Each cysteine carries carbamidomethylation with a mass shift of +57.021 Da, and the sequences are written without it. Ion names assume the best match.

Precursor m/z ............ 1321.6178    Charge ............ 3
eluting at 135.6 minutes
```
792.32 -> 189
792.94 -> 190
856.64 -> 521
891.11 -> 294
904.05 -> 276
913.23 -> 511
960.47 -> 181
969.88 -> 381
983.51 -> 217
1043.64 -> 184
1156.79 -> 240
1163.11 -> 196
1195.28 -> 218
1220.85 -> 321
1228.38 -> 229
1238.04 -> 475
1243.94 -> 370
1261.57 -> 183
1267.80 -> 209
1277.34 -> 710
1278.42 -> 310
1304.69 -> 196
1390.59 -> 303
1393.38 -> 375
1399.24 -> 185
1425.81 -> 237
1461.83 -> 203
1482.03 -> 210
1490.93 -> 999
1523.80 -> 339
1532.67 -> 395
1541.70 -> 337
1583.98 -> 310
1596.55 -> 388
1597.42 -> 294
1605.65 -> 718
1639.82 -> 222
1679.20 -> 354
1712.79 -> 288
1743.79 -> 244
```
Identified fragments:
- 983.51: y8
- 1523.80: y13
- 969.88: y17^2
- 792.32: b13^2
- 856.64: b14^2 +Q
- 913.23: b15^2 +I
- 1163.11: b20^2
- 1220.85: b21^2 +D
- 1277.34: b22^2 +I
- 1490.93: b26^2
- 1541.70: b27^2 +T
- 1605.65: b28^2 +Q
- 1679.20: b29^2 +F
- 1743.79: b30^2 +E
- 1243.94: b32^3 +NE
Match: EIVTSNHFNHQEFQIISGDQDIKDALTQFENETD
ID confidence: leaning, 75%
Other contenders: EIVTSNHFNHQEFQVISGEQDIKDALTQFENETD, doubtful, 15%
More than one peptide fits the precursor and some of the fragments.
Precursor neutral mass: 3961.832 Da

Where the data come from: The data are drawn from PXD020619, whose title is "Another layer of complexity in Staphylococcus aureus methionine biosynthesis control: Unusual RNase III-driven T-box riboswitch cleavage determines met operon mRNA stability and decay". The sample originates from Staphylococcus aureus subsp. aureus str. Newman. The study examines how a T-box riboswitch and RNase III/RNase J-mediated RNA decay control the methionine biosynthesis operon metICFE-mdh in Staphylococcus aureus. For proteomics, bacteria grown in chemically defined medium without methionine were given methionine and sampled over time, both for label-free protein quantification and for protein half-life determination by a SILAC-style heavy/light arginine and lysine medium switch. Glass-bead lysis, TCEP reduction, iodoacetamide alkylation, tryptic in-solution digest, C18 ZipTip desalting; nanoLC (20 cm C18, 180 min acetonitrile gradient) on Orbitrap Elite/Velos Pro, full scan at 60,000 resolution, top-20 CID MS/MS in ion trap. The enzyme used for digestion was trypsin. Tandem mass spectra were obtained by CID. MS2 resolution: low (0.5 m/z tolerance).